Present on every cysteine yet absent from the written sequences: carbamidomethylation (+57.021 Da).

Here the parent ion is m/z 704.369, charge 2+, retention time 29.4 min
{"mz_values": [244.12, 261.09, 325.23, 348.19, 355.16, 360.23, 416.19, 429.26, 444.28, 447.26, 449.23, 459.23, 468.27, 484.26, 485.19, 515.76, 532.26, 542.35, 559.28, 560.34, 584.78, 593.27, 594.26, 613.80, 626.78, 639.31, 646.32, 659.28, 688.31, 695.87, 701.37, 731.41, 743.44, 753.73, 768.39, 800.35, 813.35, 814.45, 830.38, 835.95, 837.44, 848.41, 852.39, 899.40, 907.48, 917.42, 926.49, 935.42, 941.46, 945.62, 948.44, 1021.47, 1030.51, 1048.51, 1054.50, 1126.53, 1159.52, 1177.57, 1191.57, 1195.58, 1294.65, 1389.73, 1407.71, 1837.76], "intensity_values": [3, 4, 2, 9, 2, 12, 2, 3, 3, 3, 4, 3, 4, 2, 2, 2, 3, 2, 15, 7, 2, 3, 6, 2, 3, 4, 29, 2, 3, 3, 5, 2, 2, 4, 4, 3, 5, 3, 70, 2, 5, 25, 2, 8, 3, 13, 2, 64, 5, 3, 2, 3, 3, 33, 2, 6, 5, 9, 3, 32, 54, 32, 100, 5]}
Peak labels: 559.28 y5, 646.32 y6, 935.42 y8, 1048.51 y9, 1195.58 y10, 1294.65 y11, 360.23 b3, 560.34 b5, 830.38 y7-H2O, 917.42 y8-H2O, 515.76 y9-H2O^2+, 1177.57 y10-H2O, 639.31 y11-NH3^2+, 348.19 int(FLS), 447.26 int(VFLS)
Call: IVFLSW[+15.9949]SPDTAR (prob. 0.90)
Mods: oxidation on W6
Elemental formula: C65H98N16O19
Calculated mass: 1406.7194 Da
Backbone bonds with an ion: 7 of 11
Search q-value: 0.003
Protein: Actin-depolymerizing factor (AM587_10014269, W2IRR1)
Neutral mass: 1406.723 Da
Order not shown by the fragments: P8-R12

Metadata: The sample was taken from Phytophthora nicotianae. The study asks which membrane proteins of Phytophthora parasitica zoospores could mediate environmental sensing, and whether they are polarized between flagella and cell body. Flagella and cell bodies were separated by vortexing, enriched for membrane proteins, gel-fractionated into bands and analysed by label-free LC-MS/MS in four biological replicates per fraction. Peptides were generated by digestion with trypsin. Instrument = timsTOF Pro.